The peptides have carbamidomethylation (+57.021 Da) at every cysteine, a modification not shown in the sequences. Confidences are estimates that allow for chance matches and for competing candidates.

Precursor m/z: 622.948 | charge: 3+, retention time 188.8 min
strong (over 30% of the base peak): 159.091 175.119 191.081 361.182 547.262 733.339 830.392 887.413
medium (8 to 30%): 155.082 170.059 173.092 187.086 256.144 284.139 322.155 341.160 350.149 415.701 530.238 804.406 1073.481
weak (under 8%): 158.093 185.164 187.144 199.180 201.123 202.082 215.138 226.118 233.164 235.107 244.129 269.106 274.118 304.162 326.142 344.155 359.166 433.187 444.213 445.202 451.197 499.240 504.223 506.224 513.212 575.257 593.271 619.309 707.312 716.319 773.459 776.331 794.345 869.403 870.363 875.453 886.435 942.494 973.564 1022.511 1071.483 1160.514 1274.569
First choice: YWTAANSWGPWWGER
How sure: very high
Other possibilities: none close
Modified residues: none; Formula: C90H111N23O22; Calculated monoisotopic mass: 1865.8274 Da; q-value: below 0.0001; Protein's organism: Mus musculus; Precursor neutral mass: 1865.822 Da; Residues whose order the peaks leave open: Y1-W2
Peaks accounted for:
175.12  y1
304.16  y2
361.18  y3
547.26  y4
733.34  y5
830.39  y6
415.70  y6^2
887.41  y7
444.21  y7^2
1274.57  y10
350.15  b2
451.20  b3
593.27  b5
707.31  b6
794.35  b7
158.09  y1-NH3
344.16  y3-NH3
530.24  y4-NH3
716.32  y5-NH3
869.40  y7-H2O
433.19  b3-H2O
504.22  b4-H2O
575.26  b5-H2O
776.33  b7-H2O
322.16  a2
155.08  internal-GP
173.09  internal-TA
202.08  internal-NS
226.12  internal-TAA-H2O
244.13  internal-TAA
256.14  internal-PW-CO
274.12  internal-SW
284.14  internal-PW
341.16  internal-WGP
159.09  imm. W

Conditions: Sample source (organism): Mus musculus. Sample details: strain: conditionally immortalized mouse podocyte line; material: differentiated podocytes (cultured cells); treatment: dasatinib; dose: 2 µM; time: 1 h treatment; extract: phosphotyrosine immunoprecipitation, in-gel trypsin digest. The digestion used trypsin. MS/MS acquired on Q Exactive.